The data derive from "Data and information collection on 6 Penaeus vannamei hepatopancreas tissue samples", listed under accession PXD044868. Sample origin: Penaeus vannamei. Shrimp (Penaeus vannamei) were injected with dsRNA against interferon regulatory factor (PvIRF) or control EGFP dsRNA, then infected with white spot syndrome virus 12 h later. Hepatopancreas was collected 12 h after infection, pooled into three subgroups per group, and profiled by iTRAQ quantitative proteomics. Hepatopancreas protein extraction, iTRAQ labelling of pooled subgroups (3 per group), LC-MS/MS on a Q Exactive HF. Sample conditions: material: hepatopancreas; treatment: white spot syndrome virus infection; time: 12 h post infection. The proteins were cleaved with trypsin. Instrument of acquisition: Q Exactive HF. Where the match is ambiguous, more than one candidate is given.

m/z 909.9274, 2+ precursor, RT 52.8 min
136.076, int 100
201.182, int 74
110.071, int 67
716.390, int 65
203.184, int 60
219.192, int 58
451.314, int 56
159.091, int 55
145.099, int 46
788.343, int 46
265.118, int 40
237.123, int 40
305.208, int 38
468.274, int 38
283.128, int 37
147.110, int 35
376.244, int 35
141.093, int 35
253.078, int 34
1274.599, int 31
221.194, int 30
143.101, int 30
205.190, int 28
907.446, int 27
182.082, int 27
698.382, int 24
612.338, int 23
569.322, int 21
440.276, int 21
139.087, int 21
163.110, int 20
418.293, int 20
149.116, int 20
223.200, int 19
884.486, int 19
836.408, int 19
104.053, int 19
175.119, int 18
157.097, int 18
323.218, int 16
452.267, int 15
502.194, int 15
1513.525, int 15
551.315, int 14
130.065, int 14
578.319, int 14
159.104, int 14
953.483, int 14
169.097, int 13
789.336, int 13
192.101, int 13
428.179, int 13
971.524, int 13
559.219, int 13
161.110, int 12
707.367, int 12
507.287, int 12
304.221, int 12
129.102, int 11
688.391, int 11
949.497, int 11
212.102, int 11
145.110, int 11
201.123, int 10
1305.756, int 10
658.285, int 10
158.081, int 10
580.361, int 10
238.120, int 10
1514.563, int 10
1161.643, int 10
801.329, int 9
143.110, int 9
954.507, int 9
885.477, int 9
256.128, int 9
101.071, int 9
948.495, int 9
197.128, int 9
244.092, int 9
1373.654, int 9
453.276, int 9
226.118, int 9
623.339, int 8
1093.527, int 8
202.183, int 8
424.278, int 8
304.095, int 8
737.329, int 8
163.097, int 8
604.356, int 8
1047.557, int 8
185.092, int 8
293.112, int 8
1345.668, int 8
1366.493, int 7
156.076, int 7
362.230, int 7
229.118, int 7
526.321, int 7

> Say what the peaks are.
182.082  y1 +Y
283.128  y2 +T
468.274  b1 +[+304.2054]-Y
569.322  b2 +T
716.390  b3 +F
884.486  b5 +PA
1274.599  b9
265.118  y2-H2O
428.179  y3-H2O
551.315  b2-H2O
698.382  b3-H2O
440.276  a1
688.391  a3
256.128  int PAS
304.095  int MDG
502.194  int PASMD
559.219  int PASMDG
104.053  imm. M
136.076  imm. Y

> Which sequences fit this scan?
[+304.2054]-YTFPASMDGVYTY
Chance of being right: 0.99

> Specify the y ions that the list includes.
y1 and y2.

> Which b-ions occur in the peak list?
b1, b2, b3, b5 and b9.

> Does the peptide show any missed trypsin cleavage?
No missed cleavages.